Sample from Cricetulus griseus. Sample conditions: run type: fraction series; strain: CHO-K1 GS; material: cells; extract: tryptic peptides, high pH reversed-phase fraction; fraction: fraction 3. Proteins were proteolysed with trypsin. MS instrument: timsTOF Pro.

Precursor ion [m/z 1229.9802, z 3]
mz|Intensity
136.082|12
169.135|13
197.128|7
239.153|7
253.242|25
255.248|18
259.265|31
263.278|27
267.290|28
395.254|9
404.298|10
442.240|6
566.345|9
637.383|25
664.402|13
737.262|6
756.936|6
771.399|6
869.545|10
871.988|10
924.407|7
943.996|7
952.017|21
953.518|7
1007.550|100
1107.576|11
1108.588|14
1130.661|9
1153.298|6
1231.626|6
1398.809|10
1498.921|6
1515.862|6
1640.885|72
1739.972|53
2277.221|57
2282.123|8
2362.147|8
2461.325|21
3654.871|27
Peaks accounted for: y2 = 566.345; y3 = 637.383; y6 = 1007.550; y7 = 1108.588; y18 = 2362.147; b6 = 869.545; b8 = 1130.661; b13 = 1640.885; b14 = 1739.972; b18 = 2277.221; int. PV-28 = 169.135; int. PV = 197.128
Possible identities:
* [TMTpro]-VTGPPIFNPVANEVYLNFESSTPC[Carbamidomethyl]LADK[TMTpro] (confidence 90%)
Mods: a TMTpro tag on the N-terminus, carbamidomethylation on C24 and a TMTpro tag on K28 | Calculated mass: 3686.9151 Da | Precursor mass error: +1.0 ppm | Intensity explained: 51% | Cleavages seen: 10 of 27 | Observed mass: 3686.919 Da